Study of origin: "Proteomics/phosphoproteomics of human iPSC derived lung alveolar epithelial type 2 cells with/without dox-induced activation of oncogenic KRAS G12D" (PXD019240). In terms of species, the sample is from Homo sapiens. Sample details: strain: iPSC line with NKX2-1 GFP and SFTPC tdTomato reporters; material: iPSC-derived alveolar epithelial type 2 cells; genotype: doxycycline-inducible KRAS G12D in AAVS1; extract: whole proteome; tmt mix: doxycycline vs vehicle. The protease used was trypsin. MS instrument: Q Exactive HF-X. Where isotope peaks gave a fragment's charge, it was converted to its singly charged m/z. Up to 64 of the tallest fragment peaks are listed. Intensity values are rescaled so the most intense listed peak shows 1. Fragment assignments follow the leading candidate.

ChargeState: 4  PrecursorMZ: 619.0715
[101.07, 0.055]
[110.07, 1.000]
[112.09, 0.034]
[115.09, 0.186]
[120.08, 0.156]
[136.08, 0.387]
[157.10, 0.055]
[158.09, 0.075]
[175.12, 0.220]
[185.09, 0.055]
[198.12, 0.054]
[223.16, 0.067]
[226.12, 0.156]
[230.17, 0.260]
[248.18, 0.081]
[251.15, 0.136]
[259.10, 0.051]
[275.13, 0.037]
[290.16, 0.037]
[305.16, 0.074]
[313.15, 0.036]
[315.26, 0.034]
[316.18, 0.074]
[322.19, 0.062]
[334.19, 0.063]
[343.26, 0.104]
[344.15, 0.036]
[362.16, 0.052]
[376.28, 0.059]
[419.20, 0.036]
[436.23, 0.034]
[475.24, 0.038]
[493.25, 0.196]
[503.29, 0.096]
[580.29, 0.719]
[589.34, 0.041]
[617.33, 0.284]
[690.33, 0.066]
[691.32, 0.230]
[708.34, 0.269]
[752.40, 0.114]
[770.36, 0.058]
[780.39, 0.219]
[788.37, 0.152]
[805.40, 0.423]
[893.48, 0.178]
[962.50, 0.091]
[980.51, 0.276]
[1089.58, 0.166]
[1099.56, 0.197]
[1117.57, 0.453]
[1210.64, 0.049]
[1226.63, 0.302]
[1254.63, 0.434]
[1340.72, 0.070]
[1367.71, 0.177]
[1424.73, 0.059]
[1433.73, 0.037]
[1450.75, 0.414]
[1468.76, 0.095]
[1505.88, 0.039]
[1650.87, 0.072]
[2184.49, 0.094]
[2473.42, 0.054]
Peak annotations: y1 +R 175.12; y2 +F 322.19; y3 +N 436.23; y4 +G 493.25; y5 +S 580.29; y6 +Q 708.34; y7 +P 805.40; b1 +[+229.1629]-L 343.26; b2 +C[+57.0215] 503.29; b3 +N 617.33; b4 +Y 780.39; b5 +L 893.48; b6 +S 980.51; b7 +H 1117.57; b8 +H 1254.63; b9 +L 1367.71; b10 +T 1468.76; y1-NH3 158.09; y2-NH3 305.16; y3-NH3 419.20; y4-H2O 475.24; y6-H2O 690.33; y6-NH3 691.32; y7-NH3 788.37; b6-H2O 962.50; b7-H2O 1099.56; b10-H2O 1450.75; b12-H2O 1650.87; a1 315.26; a3 589.34; a4 752.40; a7 1089.58; a8 1226.63; SP-CO internal 157.10; SP internal 185.09; PQ-CO internal 198.12; HL-CO internal 223.16; PQ internal 226.12; HL internal 251.15; SGN internal 259.10; HH internal 275.13; SPQ internal 313.15; SHH-H2O internal 344.15; SHH internal 362.16; imm Q 101.07; imm H 110.07; imm R-NH3 112.09; imm F 120.08; imm Y 136.08; tag ion 230.17
Peptide call: [+229.1629]-LC[+57.0215]NYLSHHLTISPQSGNFR (confidence 99%)
Modifications: a TMT 6/10/11-plex tag on the N-terminus and carbamidomethylation on C2
Molecular formula: C106[13C]4H170N31[15N]O31S
Error: +1.4 ppm
Bonds covered: 17 of 18
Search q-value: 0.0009
Protein match: Polyadenylate-binding protein-interacting protein 1 (PAIP1, Q9H074)
Organism: Homo sapiens
Measured neutral mass: 2472.257 Da